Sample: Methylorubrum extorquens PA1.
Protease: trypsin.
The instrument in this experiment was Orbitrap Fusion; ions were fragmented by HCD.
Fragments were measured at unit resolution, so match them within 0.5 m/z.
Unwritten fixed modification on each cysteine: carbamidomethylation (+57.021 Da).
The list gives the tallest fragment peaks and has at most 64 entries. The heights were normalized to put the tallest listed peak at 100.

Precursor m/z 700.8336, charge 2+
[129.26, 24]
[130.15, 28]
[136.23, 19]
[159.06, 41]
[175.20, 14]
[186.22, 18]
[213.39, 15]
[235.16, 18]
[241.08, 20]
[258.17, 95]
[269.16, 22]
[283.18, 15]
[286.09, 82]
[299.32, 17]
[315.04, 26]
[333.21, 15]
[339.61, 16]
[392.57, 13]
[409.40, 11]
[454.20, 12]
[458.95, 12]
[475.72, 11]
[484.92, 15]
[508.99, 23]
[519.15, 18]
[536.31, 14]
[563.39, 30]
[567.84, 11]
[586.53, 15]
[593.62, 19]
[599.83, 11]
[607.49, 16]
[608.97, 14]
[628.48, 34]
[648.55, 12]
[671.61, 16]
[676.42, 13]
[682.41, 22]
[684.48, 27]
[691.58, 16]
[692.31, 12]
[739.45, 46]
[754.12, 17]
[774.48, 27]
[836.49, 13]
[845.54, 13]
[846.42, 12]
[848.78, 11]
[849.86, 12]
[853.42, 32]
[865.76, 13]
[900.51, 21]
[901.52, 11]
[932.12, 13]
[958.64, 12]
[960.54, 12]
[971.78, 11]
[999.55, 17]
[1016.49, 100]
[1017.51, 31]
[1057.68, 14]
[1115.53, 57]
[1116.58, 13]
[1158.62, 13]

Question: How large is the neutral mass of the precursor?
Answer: Neutral mass = 2 × (m/z − 1.00728) = 1399.653 Da.

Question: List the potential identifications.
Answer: WVVYNGYADASR
Confidence in the match: 0.99
Runners-up: none close

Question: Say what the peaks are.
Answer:
175.20: y1+
333.21: y3+
519.15: y5+
682.41: y6+
739.45: y7+
853.42: y8+
1016.49: y9+
508.99: y9++
1115.53: y10+
286.09: b2+
258.17: a2+
136.23: imm. Y
1017.51: y9+ 13C
1116.58: y10+ 13C

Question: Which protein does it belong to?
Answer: NADH:ubiquinone oxidoreductase 17.2 kD subunit (TK0001_5069, A0A2N9AWF8), residues 91 to 102 (other genes whose proteins hold it: 1).